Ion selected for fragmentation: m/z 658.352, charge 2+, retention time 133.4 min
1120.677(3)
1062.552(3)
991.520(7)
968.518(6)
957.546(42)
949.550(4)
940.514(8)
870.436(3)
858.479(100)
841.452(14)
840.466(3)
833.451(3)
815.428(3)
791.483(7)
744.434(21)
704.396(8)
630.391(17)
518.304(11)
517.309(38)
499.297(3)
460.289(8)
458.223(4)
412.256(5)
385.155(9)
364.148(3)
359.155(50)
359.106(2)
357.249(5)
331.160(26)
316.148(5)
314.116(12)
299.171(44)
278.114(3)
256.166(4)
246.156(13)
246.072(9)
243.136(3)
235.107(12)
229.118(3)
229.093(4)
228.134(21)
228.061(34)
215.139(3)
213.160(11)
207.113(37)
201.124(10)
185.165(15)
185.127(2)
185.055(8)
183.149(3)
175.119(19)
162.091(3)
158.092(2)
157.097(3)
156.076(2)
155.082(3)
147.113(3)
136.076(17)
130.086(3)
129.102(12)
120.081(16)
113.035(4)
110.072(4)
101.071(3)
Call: (carb)-SDLVNNLGTIAR
Estimated probability: 90%
Not ruled out: -
Matched intensity: 63%
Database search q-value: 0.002
Ion assignments: 858.479: y8 | 359.155: b3 | 957.546: y9 | 517.309: y5 | 228.061: b2-H2O | 331.160: a3 | 744.434: y7 | 228.134: internal-NL | 175.119: y1 | 630.391: y6 | 185.165: internal-LV-CO | 841.452: y8-NH3 | 246.156: y2 | 213.160: internal-LV | 201.124: internal-DL-CO | 246.072: b2 | 940.514: y9-NH3 | 460.289: y4 | 458.223: b4 | 229.093: internal-NN | 215.139: internal-TI | 840.466: y8-H2O | 499.297: y5-H2O | 229.118: internal-DL | 185.127: internal-IA | 158.092: y1-NH3

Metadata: Protease for the digest: trypsin. The experiment used Q Exactive as its mass spectrometer.